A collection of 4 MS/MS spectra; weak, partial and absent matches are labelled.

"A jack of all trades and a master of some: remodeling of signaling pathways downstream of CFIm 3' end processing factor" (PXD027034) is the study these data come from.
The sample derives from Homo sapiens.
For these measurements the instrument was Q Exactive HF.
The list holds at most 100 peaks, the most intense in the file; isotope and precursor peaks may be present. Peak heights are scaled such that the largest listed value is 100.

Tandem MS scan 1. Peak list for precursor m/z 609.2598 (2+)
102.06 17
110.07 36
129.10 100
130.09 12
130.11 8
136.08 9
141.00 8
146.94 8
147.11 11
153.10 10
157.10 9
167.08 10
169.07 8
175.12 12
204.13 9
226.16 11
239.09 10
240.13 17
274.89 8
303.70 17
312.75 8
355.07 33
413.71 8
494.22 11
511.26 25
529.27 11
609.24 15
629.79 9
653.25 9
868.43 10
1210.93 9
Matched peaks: -
Proposed sequence: no confident match

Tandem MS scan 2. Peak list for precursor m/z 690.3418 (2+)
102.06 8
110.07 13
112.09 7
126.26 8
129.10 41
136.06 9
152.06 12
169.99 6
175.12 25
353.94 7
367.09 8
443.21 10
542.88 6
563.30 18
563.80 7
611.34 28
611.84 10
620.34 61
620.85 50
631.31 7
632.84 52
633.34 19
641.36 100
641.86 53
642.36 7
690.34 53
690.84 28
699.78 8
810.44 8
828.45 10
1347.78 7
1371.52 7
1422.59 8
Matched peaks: -
Proposed sequence: no peptide assigned

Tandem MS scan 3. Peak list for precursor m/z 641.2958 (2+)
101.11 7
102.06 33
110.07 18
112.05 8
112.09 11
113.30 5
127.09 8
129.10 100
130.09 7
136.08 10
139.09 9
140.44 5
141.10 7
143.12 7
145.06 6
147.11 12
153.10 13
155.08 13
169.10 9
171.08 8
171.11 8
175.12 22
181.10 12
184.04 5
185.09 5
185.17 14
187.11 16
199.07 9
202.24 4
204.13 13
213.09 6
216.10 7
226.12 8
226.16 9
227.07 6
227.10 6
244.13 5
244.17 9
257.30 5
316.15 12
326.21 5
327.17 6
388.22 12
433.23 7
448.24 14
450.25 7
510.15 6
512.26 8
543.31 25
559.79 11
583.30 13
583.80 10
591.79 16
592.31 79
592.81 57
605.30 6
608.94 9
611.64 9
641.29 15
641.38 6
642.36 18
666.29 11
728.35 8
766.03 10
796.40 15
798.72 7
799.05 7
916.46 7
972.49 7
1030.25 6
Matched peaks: -
Proposed sequence: no confident match

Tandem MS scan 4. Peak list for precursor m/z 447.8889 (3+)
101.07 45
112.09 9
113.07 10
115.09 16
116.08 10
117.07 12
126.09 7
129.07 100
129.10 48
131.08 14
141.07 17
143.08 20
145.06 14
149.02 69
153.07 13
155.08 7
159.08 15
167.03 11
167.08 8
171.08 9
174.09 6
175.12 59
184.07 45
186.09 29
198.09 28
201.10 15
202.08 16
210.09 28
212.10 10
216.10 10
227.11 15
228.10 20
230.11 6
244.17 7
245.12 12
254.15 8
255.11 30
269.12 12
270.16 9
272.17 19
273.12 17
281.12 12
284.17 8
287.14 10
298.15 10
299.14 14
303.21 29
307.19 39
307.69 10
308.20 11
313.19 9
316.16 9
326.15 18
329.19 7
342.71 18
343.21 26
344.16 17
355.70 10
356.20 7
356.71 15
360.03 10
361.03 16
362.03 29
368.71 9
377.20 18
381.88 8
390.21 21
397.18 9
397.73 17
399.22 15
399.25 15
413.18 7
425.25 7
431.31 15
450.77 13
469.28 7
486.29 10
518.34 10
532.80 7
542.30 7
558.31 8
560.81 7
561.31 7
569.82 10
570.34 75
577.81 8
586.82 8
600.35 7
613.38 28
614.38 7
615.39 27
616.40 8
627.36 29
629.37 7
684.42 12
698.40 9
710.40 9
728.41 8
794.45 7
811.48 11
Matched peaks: -
Proposed sequence: no confident match